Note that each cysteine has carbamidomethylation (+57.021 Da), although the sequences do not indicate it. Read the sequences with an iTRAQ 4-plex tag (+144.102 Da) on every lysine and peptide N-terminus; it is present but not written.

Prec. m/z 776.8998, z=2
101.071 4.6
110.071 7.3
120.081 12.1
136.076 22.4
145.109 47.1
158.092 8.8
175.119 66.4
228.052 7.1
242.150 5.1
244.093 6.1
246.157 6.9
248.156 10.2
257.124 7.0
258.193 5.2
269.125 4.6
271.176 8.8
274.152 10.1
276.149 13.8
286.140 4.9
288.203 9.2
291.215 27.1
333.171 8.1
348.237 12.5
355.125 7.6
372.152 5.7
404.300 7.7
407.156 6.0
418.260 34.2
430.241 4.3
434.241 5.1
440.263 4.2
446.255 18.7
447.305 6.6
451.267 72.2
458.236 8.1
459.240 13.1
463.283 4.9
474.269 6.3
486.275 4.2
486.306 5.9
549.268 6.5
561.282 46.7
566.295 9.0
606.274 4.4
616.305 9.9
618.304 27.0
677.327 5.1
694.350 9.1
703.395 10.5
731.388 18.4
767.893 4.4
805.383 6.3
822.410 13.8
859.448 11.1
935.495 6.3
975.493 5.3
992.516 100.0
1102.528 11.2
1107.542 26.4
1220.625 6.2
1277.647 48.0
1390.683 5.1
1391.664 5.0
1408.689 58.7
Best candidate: MGLDGLQQDYIR
Match probability: 99%
Modifications: only the fixed ones
Elemental formula: C64[13C]3H109N18[15N]O21S
Calculated mass: 1551.7837 Da
Mass error: +0.9 ppm
Share of listed intensity explained: 75%
Backbone bonds with an ion: 11 of 11
Neutral mass: 1551.785 Da
Order taken from the database: none
Peak annotations: 175.119 y(1)+ +R | 288.203 y(2)+ +I | 451.267 y(3)+ +Y | 566.295 y(4)+ +D | 694.350 y(5)+ +Q | 822.410 y(6)+ +Q | 935.495 y(7)+ +L | 992.516 y(8)+ +G | 1107.542 y(9)+ +D | 1220.625 y(10)+ +L | 1277.647 y(11)+ +G | 276.149 b(1)+ +M | 333.171 b(2)+ +G | 446.255 b(3)+ +L | 561.282 b(4)+ +D | 618.304 b(5)+ +G | 731.388 b(6)+ +L | 859.448 b(7)+ +Q | 1102.528 b(9)+ +QD | 158.092 y(1)-NH3+ | 271.176 y(2)-NH3+ | 434.241 y(3)-NH3+ | 549.268 y(4)-NH3+ | 677.327 y(5)-NH3+ | 805.383 y(6)-NH3+ | 975.493 y(8)-NH3+ | 248.156 a(1)+ | 418.260 a(3)+ | 703.395 a(6)+ | 767.893 precursor-H2O++ | 242.150 LQ internal | 244.093 QD internal | 257.124 QQ internal | 286.140 GLD internal | 372.152 QQD internal | 407.156 QDY internal | 101.071 immonium Q | 136.076 immonium Y | 145.109 cleaved tag

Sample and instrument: Species sampled: Mus musculus. Sample details: material: sperm; itraq mix: Cmtm4 knockout and wild type. Digestion protease: trypsin. MS used: Q Exactive.